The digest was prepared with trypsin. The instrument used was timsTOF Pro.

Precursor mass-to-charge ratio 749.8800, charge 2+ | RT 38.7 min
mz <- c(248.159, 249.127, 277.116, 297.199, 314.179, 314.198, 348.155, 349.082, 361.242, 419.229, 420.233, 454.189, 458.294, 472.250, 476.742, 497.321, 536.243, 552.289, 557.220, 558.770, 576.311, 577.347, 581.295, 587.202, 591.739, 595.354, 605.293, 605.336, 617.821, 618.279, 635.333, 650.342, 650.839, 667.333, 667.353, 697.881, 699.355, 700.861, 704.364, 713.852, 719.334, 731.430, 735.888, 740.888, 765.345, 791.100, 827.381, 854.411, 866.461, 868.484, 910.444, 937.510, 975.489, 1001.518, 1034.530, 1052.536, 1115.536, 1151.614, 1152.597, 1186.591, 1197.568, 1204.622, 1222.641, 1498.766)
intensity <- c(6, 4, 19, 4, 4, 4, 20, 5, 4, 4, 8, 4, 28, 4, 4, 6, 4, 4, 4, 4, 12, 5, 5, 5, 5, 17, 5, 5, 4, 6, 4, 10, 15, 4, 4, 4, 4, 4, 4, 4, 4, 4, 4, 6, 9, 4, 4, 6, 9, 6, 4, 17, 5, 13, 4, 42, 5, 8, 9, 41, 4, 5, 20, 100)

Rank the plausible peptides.
FEAVDADGVHPITK
Assignment confidence: 99%

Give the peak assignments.
y(2)+: 248.159
a(2)+: 249.127
b(2)+: 277.116
b(3)+: 348.155
y(3)+: 361.242
y(4)+: 458.294
y(11)++: 576.311
y(5)-H2O+: 577.347
y(5)+: 595.354
y(13)-H2O++: 667.333
p-H2O++: 740.888
y(8)+: 866.461
y(9)+: 937.510
y(10)-H2O+: 1034.530
y(10)+: 1052.536
y(11)+: 1151.614
y(12)-H2O+: 1204.622
y(12)+: 1222.641

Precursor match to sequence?
Since the calculated m/z is 749.8805, the error works out to -0.6 ppm.

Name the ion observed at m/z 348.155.
m/z 348.155: b(3)+, the first 3 residues (FEA), charge 1+.

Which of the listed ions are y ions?
y2, y3, y4, y5, y8, y9, y10, y11 and y12.

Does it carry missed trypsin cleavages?
None.